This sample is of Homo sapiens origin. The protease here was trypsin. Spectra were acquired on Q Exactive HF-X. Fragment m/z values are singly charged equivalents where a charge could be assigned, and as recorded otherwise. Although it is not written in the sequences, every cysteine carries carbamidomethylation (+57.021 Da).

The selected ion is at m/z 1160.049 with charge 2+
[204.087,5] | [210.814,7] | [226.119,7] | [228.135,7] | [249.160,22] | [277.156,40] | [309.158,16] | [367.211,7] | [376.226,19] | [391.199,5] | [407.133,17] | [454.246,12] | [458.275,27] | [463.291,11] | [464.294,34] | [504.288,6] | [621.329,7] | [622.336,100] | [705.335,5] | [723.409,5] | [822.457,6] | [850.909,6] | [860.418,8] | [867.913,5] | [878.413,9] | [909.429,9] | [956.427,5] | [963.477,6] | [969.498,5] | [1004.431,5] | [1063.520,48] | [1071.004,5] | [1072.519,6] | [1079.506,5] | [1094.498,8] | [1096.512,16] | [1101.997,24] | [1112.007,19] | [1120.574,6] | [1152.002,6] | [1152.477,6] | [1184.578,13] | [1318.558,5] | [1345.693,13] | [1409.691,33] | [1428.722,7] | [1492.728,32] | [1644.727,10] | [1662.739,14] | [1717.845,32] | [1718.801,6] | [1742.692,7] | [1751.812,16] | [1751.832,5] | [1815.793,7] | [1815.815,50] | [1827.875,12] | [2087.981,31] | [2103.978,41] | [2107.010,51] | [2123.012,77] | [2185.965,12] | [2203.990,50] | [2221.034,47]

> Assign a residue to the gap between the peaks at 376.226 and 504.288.
The gap amounts to 128.062; the matching residue is glutamine (Q) at residue mass 128.059.

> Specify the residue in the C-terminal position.
Lysine, symbol K.

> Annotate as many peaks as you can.
367.211: y3 +SEK(+4)
454.246: y4 +S
622.336: y6 +PA
822.457: y8 +SL
969.498: y9 +M(ox)
1184.578: y11 +SQ
1409.691: y13 +PQ
705.335: y13^2
1815.815: y16 +PQT(ph)
277.156: b2 +IY
376.226: b3 +V
504.288: b4 +Q
1120.574: y11-CH4SO
1345.693: y13-CH4SO
1492.728: y14-H3PO4
1717.845: y16-H3PO4
1751.812: y16-CH4SO
1094.498: y19-H2O^2
249.160: a2
391.199: YVQ internal
407.133: PQT(ph) internal

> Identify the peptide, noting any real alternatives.
IYVQPQT(ph)PQSQM(ox)SLPASSEK(+4) (prob. 99%)

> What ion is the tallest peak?
m/z 622.336, ion y6, the last 6 residues (PASSEK), charge 1+.

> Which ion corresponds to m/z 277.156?
It is b2 at m/z 277.156: the first 2 residues (IY), charge 1+.

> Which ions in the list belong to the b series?
b2, b3 and b4.